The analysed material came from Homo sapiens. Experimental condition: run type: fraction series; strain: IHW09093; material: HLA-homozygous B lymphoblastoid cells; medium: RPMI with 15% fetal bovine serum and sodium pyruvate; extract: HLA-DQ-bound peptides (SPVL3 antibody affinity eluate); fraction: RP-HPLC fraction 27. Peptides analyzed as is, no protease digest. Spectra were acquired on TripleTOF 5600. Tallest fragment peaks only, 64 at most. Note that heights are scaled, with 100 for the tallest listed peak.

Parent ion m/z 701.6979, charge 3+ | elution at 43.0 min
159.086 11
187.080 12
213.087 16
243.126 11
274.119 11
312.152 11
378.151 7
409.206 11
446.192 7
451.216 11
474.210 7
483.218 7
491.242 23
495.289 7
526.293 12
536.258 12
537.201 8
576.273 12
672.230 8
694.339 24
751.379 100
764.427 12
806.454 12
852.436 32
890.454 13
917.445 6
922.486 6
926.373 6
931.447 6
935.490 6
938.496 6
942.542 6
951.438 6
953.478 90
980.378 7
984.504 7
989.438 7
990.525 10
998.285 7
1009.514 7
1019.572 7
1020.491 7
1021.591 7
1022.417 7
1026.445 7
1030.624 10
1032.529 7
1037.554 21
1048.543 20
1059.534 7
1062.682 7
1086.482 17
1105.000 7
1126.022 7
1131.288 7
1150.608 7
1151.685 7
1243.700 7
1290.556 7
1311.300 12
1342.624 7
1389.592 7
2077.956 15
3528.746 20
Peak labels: 694.339: y5 | 751.379: y6 +G | 852.436: y7 +T | 953.478: y8 +T | 312.152: b3 +VPD | 764.427: b7 | 1037.554: b9 +SW | 1150.608: b10 +L | 243.126: y2-18 | 935.490: y8-18 | 1048.543: y9-18 | 536.258: b5-18 | 213.087: int. PD | 274.119: int. SW | 491.242: int. GNYR
Candidates:
1) VPDLELPSWLTTGNYRIE, 90%
PTMs: none; Monoisotopic mass: 2102.0684 Da; Mass error: +1.6 ppm; Cleavages seen: 7 of 17; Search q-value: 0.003; From protein: Ganglioside GM2 activator (GM2A, P17900); Location: 154-171; Protein's organism: Homo sapiens; Observed mass: 2102.072 Da; Residues the ladder does not order: V1-D3, L4-P7, S8-W9, N14-E18